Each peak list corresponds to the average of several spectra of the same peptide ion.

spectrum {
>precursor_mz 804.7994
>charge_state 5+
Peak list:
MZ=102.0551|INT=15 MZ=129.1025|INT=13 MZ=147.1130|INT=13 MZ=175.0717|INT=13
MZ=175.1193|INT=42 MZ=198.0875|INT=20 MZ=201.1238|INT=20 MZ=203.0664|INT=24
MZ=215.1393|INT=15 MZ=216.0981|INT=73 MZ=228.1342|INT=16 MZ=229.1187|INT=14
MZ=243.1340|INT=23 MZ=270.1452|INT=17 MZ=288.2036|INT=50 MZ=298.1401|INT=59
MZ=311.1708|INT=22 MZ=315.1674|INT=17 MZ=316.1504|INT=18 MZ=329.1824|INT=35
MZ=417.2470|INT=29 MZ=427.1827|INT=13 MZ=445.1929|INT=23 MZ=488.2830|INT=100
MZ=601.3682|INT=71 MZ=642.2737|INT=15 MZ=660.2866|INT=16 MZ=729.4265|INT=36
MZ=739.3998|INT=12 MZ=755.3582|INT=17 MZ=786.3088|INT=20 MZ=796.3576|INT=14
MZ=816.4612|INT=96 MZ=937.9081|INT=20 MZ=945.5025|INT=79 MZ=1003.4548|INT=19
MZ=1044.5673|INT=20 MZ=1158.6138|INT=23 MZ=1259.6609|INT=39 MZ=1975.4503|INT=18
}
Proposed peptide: DSLENTLTESEAHYSSQLSQVQSLITNVESQLAEIR
Match probability: 0.90
Chemical formula: C169H275N47O66 | Monoisotopic mass: 4018.9607 Da | Share of listed intensity explained: 91% | Bonds covered: 16 of 35 | Source protein: Keratin, type I cuticular Ha4 (KRT34, O76011) | Taxon: Homo sapiens | Order not shown by the fragments: D1-S2, N5-T6, L7-E9, S10-I25
Matched peaks: 102.0551 imm(E), 175.0717 a2, 175.1193 y1, 198.0875 internal NT-H2O, 201.1238 internal SL, 203.0664 b2, 215.1393 internal TL, 216.0981 internal NT, 228.1342 internal QV, 229.1187 internal VE, 243.1340 internal LE, 288.2036 y2, 298.1401 b3-H2O, 311.1708 internal NTL-H2O, 315.1674 internal SQV, 316.1504 b3, 329.1824 internal NTL, 417.2470 y3, 427.1827 b4-H2O, 445.1929 b4, 488.2830 y4, 601.3682 y5, 642.2737 b6-H2O, 660.2866 b6, 729.4265 y6, 755.3582 b7-H2O, 816.4612 y7, 937.9081 b17-H2O^2+, 945.5025 y8, 1003.4548 b9, 1044.5673 y9, 1158.6138 y10, 1259.6609 y11

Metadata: Origin (species): Homo sapiens. Fragmentation: HCD.